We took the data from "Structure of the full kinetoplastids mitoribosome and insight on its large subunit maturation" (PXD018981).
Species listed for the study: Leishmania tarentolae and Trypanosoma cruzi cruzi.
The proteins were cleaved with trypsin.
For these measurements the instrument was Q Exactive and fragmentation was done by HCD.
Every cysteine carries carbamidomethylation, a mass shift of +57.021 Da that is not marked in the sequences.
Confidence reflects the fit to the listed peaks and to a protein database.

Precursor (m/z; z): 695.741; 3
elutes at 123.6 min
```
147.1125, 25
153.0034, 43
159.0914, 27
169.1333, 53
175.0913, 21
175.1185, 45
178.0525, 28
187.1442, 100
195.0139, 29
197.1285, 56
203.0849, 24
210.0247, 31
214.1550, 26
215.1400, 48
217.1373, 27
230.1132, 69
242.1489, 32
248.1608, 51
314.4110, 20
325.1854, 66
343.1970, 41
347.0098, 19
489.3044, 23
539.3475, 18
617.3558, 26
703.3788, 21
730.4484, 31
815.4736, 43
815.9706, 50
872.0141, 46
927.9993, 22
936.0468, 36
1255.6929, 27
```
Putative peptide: ITQISTRPPTFLLQLQTK - very likely, 90%
Modifications: none | Molecular formula: C95H161N25O27 | Theoretical neutral mass: 2084.1994 Da | Matched intensity: 63% | Cleavages seen: 8 of 17 | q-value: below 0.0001 | From protein: GTP-binding protein-like protein (LtaPh_2602600, A0A640KJ98) | Position in protein: 544-561 | Order taken from the database: I1-T2, S5-L12, L15-Q16
Identified fragments: 147.1125 = y1, 187.1442 = a2, 197.1285 = b2-H2O, 214.1550 = int QI-CO, 215.1400 = b2, 230.1132 = int TQ, 242.1489 = int QI, 248.1608 = y2, 325.1854 = b3-H2O, 343.1970 = b3, 489.3044 = y4, 617.3558 = y5, 730.4484 = y6, 815.4736 = y14 2+, 815.9706 = y14 2+ M+1, 872.0141 = y15 2+, 936.0468 = y16 2+